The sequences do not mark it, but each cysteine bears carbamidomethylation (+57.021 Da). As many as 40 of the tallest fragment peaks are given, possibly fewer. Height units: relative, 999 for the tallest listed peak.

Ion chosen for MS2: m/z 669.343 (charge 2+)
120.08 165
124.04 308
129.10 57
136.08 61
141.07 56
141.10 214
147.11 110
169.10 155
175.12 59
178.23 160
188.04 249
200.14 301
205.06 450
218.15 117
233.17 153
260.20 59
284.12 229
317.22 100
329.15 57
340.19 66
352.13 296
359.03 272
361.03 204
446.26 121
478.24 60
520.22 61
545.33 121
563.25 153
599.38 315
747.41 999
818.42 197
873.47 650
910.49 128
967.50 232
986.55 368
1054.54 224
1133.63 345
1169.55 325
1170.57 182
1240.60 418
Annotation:
| m/z | ion |
|---|---|
| 120.08 | immonium F |
| 129.10 | y1-H2O |
| 141.07 | b2-CH4SO |
| 147.11 | y1 |
| 200.14 | y2-H2O |
| 205.06 | b2 |
| 218.15 | y2 |
| 317.22 | y3 |
| 329.15 | DNV internal |
| 352.13 | b3 |
| 446.26 | y4 |
| 545.33 | y5 |
| 873.47 | y8 |
| 986.55 | y9 |
| 1133.63 | y10 |
Matches: {"GM[Oxidation]FIDNVVEVAK": "confident"}
PTMs: oxidation on M2
Formula: C59H96N14O19S
Bond coverage: 8 of 11
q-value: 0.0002
From protein: Atypical kinase COQ8B, mitochondrial-like (LOC113500061, A0A7E5W7P9)
Location: 394-405
Observed mass: 1336.671 Da
Order not fixed by the main ion series: G1-M2, D5-V7

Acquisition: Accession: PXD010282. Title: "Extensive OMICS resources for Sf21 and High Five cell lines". The study's record names Spodoptera frugiperda and Trichoplusia ni. Enzymatic digestion was performed using trypsin. Multiply charged fragments may be listed at their singly charged m/z, since the data were charge-deconvoluted.